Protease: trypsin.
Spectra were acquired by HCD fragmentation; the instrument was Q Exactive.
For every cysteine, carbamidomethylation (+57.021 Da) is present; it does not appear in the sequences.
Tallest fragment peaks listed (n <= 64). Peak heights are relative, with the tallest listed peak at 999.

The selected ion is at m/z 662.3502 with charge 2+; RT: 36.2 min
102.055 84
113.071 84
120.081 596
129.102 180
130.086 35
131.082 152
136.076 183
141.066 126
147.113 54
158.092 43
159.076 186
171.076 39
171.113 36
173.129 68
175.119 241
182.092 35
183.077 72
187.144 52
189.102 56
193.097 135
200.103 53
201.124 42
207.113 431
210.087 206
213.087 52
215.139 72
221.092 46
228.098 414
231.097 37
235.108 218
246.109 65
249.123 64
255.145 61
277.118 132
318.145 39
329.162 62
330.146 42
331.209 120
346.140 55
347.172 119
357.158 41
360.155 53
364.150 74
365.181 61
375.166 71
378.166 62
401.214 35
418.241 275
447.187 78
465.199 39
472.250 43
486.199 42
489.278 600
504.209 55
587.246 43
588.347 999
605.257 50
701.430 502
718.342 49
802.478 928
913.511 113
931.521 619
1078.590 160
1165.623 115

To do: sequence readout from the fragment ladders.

The precursor ion (m/z 662.3502, charge 2+) has a neutral mass of 1322.686 Da.

From a start of water plus a proton (19.018), the y ions read from the C-terminal end:
y1 175.119: +156.101 = R
y 331.209: +156.090 = maybe R, or G + V; order not shown
y 418.241: +87.032 = S
y 489.278: +71.037 = A
y 588.347: +99.069 = V
y 701.430: +113.083 = L/I
y 802.478: +101.048 = T
y 931.521: +129.043 = E
y 1078.590: +147.069 = F
y 1165.623: +87.033 = S
Gap between the last y ion and the whole peptide (MH+): 158.07 = maybe A + S, or G + T; order not shown

Starting from a proton (1.007), the b series reads from the N-terminus:
b2 159.076: +158.069 = maybe A + S, or G + T; order not shown
b3 246.109: +87.033 = S

These singly charged ions give only part of the sequence: <gap 158.069>SFETLVAS<gap 156.090>R. Each L may be isoleucine.

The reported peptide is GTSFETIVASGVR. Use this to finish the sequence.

The gap of 158.069 is GT, calculated 158.069.
The gap of 156.090 is GV, calculated 156.090.
The whole peptide comes to 1322.683 Da, against 1322.686 measured.

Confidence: confident
Labelled peaks:
y(6): 588.347
y(8): 802.478
y(9): 931.521
y(5): 489.278
immonium F: 120.081
y(7): 701.430
int(SF-28): 207.113
b(3)-18: 228.098
y(4): 418.241
y(1): 175.119
int(SF): 235.108
b(2): 159.076
y(10): 1078.590
a(2): 131.082
int(FE): 277.118
b(2)-18: 141.066
y(3): 331.209
y(11): 1165.623
y(9)-18: 913.511
immonium E: 102.055
int(SFE): 364.150
int(TI): 215.139
b(4)-18: 375.166
b(3): 246.109
int(FE-28): 249.123
int(FET): 378.166
b(5)-18: 504.209
int(SFE-18): 346.140
int(FET-18): 360.155
int(ET-18): 213.087
int(TI-28): 187.144
b(6)-18: 605.257
b(7)-18: 718.342
y(1)-17: 158.092
y(5)-17: 472.250
int(TSFE): 465.199
int(ET): 231.097
int(VA): 171.113
y(4)-17: 401.214